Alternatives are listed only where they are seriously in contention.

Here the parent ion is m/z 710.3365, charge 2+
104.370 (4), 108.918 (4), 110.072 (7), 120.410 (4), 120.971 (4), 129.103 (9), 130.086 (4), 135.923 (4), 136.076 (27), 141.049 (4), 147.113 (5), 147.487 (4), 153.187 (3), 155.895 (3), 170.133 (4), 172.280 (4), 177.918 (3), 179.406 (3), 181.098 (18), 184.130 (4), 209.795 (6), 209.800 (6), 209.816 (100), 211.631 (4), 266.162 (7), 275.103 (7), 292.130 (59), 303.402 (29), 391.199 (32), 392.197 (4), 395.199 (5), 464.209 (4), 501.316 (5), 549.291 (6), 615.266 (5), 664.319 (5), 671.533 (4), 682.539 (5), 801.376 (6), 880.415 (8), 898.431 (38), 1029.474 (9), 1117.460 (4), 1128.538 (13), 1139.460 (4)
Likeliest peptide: YQVMPHDHQHK
Confidence: near certain, 99%
Modified residues: none
Intensity explained: 50%
Source protein: Multifunctional fusion protein (P5CDh1, Q8T3P0)
Location: 89-99
Protein's organism: Drosophila melanogaster
Fragment matches:
- immonium H, 110.07
- y1-H2O, 129.10
- y1-NH3, 130.09
- immonium Y, 136.08
- y1, 147.11
- y2-H2O, 266.16
- b2-NH3, 275.10
- b2, 292.13
- b3, 391.20
- y4, 549.29
- int. PHDHQ, 615.27
- y5, 664.32
- y6, 801.38
- y7-H2O, 880.42
- y7, 898.43
- y8, 1029.47
- y9, 1128.54

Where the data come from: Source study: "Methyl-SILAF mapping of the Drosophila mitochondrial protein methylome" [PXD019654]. Biological source: Drosophila melanogaster. Protease: trypsin. Fragmentation mode: HCD.